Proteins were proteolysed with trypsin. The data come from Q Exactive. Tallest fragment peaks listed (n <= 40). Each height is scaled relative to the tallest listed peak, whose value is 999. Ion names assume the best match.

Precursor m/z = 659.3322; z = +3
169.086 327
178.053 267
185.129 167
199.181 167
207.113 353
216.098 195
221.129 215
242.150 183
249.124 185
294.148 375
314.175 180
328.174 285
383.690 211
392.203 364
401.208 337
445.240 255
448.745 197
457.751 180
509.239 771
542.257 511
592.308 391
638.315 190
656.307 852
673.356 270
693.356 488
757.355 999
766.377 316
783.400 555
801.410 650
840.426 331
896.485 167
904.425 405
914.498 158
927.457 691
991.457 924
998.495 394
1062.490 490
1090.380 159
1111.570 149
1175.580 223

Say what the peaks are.
294.15 [y2 +M[+15.9949]K]; 509.24 [y4 +SQ]; 656.31 [y5 +F]; 757.36 [y6 +T]; 904.43 [y7 +F]; 991.46 [y8 +S]; 1062.49 [y9 +A]; 1175.58 [y10 +L]; 673.36 [b6]; 801.41 [b7 +Q]; 401.21 [b7++]; 914.50 [b8 +L]; 457.75 [b8++]; 445.24 [y4-CH4SO]; 592.31 [y5-CH4SO]; 693.36 [y6-CH4SO]; 840.43 [y7-CH4SO]; 927.46 [y8-CH4SO]; 998.50 [y9-CH4SO]; 542.26 [b5-H2O]; 328.17 [b6-H2O++]; 783.40 [b7-H2O]; 392.20 [b7-H2O++]; 896.49 [b8-H2O]; 448.75 [b8-H2O++]; 185.13 [int LA]; 216.10 [int TN]; 221.13 [int FT-CO]; 242.15 [int LQ]; 249.12 [int FT]

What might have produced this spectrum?
ESKTNLQLASFTFSQM[+15.9949]K
Assignment confidence: 99%